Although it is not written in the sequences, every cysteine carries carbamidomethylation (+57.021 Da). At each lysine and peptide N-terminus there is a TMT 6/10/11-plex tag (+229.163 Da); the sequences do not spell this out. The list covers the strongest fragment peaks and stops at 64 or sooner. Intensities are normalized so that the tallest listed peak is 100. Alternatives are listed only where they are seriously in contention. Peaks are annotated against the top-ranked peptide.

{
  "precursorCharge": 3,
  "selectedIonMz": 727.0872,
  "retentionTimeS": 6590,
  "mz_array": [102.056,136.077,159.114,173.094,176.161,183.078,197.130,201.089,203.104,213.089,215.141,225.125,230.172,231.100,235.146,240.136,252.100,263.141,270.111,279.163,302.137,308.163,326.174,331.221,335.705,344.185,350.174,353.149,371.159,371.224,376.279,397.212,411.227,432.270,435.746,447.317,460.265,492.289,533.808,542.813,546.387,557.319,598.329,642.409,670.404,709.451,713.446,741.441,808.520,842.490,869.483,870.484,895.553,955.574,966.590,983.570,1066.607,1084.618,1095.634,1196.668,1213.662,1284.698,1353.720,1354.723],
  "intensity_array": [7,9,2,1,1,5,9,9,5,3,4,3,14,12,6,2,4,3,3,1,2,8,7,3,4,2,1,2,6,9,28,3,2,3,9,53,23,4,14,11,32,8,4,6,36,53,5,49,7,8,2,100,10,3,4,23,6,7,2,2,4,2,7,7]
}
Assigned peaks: 376.279 is y1; 447.317 is y2; 546.387 is y3; 709.451 is y4; 808.520 is y5; 895.553 is y6; 966.590 is y7; 1095.634 is y8; 331.221 is b1; 460.265 is b2; 557.319 is b3; 670.404 is b4; 741.441 is b5; 870.484 is b6; 983.570 is b7; 1084.618 is b8; 1213.662 is b9; 1284.698 is b10; 1066.607 is b8-H2O; 1353.720 is b11-H2O; 432.270 is a2; 642.409 is a4; 713.446 is a5; 842.490 is a6; 955.574 is a7; 173.094 is int. AE-CO; 183.078 is int. AE-H2O; 197.130 is int. IT-H2O; 201.089 is int. AE; 203.104 is int. TE-CO; 213.089 is int. TE-H2O; 215.141 is int. IT; 231.100 is int. TE; 235.146 is int. VY-CO; 263.141 is int. VY; 302.137 is int. TEA; 326.174 is int. EIT-H2O; 344.185 is int. EIT; 350.174 is int. SVY; 411.227 is int. EPLA; 102.056 is Imm-E; 136.077 is Imm-Y; 230.172 is cleaved tag; 1354.723 is b11-H2O 13C
Suggested sequence: TEPLAEITEASVYVAK
Assignment confidence: 0.99
Alternatives: -
Mods: only the fixed ones; Elemental formula: C93[13C]8H165N19[15N]2O31; Theoretical neutral mass: 2178.2189 Da; Source protein: CO dehydrogenase/acetyl-CoA synthase delta subunit, TIM barrel (Dhaf_2796, B8FXA1); Precursor neutral mass: 2178.240 Da

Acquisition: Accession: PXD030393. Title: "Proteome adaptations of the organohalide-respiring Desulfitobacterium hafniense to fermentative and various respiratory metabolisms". In terms of species, the sample is from Desulfitobacterium hafniense DCB-2. Recorded for this sample: strain: DCB-2; material: cells; extract: OFF-Gel peptide fraction; fraction: 01. The proteins underwent trypsin digestion. Mass spectrometer Orbitrap Fusion Lumos, fragmentation HCD.